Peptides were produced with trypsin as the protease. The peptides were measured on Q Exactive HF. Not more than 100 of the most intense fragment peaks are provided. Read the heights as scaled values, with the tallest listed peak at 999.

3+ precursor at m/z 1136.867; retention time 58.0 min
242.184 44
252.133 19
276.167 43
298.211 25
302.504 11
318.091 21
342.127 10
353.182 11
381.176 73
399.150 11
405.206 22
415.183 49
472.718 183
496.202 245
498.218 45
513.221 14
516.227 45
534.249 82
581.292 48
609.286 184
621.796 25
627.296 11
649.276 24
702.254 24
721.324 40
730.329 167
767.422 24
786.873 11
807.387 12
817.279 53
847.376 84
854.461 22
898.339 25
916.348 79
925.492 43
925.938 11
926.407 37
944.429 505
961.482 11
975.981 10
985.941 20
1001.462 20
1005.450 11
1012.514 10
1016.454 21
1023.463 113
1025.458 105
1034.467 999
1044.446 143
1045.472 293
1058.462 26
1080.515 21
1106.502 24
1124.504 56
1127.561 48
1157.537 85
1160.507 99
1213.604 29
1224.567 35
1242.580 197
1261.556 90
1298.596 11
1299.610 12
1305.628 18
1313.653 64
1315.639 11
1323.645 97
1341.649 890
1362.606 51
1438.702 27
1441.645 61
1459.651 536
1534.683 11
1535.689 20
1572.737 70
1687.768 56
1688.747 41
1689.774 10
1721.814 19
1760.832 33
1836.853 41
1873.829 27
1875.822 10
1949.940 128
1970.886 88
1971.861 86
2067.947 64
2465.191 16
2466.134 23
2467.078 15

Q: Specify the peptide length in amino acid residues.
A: It has 32 residues.

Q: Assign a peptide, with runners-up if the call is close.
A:
* AILKPDESASDDVPPGEDLPTTDTPPTDEETR | 99%

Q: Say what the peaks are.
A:
242.184: internal LK
252.133: internal PPG
276.167: y2
298.211: b3
318.091: internal SDD
342.127: internal PDE
381.176: internal PPGE
399.150: internal PGED
405.206: y3
415.183: y7-H2O^2+
472.718: y8^2+
496.202: internal PPGED
516.227: internal PTTDT
534.249: y4
609.286: internal PPGEDL
621.796: b12^2+
649.276: y5
721.324: y13-H2O^2+
730.329: y13^2+
767.422: b7
786.873: y14^2+
847.376: y7
854.461: b8
925.492: b9
926.407: y8-H2O
944.429: y8
985.941: y18^2+
1012.514: b10
1025.458: y19-H2O^2+
1034.467: y19^2+
1045.472: y9
1127.561: b11
1160.507: y10
1224.567: b12-H2O
1242.580: b12
1261.556: y11
1313.653: a13
1323.645: b13-H2O
1341.649: b13
1362.606: y12
1438.702: b14
1441.645: y13-H2O
1459.651: y13
1572.737: y14
1687.768: y15
1721.814: b17
1836.853: b18
1873.829: y17
1949.940: b19
1970.886: y18
2067.947: y19
2467.078: y23-NH3

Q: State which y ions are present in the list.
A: y2, y3, y4, y5, y7, y8, y9, y10, y11, y12, y13, y14, y15, y17, y18 and y19.

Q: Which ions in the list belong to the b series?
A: b3, b7, b8, b9, b10, b11, b12, b13, b14, b17, b18 and b19.